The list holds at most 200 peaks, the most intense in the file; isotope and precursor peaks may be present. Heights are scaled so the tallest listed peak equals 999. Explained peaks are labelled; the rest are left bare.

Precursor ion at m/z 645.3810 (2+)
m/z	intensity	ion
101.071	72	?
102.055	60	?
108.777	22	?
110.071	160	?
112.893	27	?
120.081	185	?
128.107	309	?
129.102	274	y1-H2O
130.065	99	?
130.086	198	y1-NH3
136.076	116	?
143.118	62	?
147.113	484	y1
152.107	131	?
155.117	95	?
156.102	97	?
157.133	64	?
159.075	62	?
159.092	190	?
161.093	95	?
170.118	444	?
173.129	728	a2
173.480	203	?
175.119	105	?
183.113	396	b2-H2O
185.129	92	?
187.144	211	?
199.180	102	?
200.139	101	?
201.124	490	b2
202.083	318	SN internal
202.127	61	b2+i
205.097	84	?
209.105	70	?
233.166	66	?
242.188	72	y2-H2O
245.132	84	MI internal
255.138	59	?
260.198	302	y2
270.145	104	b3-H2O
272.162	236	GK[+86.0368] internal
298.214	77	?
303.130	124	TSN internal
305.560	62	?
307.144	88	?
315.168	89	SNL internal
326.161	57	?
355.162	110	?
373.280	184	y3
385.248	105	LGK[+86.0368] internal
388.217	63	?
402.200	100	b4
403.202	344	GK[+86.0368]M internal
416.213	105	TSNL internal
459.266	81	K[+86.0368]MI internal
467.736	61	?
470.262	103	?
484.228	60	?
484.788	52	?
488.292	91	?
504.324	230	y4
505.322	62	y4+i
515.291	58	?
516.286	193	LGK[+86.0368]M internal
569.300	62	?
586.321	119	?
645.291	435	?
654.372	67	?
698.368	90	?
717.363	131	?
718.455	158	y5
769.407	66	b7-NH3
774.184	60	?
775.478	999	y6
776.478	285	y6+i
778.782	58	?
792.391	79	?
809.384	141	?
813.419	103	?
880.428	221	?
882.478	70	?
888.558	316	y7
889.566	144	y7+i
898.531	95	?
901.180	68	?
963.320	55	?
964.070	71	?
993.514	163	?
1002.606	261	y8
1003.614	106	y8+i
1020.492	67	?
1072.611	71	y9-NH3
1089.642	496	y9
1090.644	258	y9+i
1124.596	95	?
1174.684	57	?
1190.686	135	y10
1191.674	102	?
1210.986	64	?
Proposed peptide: VTSNLGK[+86.0368]MILK
Confidence: high, 90%
Other candidates: -
Modifications: hydroxyisobutyrylation on K7
Molecular formula: C57H104N14O17S
Calculated mass: 1288.7425 Da
Precursor error: +3.9 ppm
Backbone bonds with an ion: 10 of 10
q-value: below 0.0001
Source protein: Dematin (Dmtn, Q9WV69)
Neutral mass: 1288.747 Da

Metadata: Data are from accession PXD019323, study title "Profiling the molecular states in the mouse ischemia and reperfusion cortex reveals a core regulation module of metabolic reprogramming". Biological source: Mus musculus. Protein digestion was performed with trypsin. Fragmentation: HCD; instrument: Q Exactive Plus.